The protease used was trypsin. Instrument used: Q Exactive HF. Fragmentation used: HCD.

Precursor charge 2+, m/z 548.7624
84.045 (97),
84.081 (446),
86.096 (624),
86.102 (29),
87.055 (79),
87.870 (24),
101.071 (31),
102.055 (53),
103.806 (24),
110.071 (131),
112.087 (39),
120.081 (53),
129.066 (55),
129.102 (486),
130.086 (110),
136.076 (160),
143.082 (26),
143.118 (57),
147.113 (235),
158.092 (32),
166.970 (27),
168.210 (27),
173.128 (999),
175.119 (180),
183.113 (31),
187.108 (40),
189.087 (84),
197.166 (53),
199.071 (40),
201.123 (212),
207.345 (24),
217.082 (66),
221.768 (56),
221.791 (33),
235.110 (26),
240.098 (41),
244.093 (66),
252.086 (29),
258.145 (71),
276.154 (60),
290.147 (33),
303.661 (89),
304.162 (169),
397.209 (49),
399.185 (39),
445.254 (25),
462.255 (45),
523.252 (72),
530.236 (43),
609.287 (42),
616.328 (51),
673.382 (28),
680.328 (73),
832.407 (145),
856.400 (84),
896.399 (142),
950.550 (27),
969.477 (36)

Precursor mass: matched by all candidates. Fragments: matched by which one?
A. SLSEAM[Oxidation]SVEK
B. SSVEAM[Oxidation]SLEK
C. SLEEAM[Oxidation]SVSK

A, namely SLSEAM[Oxidation]SVEK. Tally of matched b and y ions: 7 for A, 2 for B and 4 for C.

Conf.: 0.99
Assignments: E-H2O immonium 84.045, K-NH3 immonium 84.081, L/I immonium 86.096, E immonium 102.055, y1-H2O+ 129.102, y1-NH3+ 130.086, y1+ 147.113, a2+ 173.128, b2-H2O+ 183.113, internal SV 187.108, internal SE-CO 189.087, internal SE-H2O 199.071, b2+ 201.123, internal SE 217.082, y2-H2O+ 258.145, y2+ 276.154, b4-H2O+ 399.185, y4+ 462.255, y5+ 609.287, y6-CH4SO+ 616.328, y6+ 680.328, y8-CH4SO+ 832.407, y8+ 896.399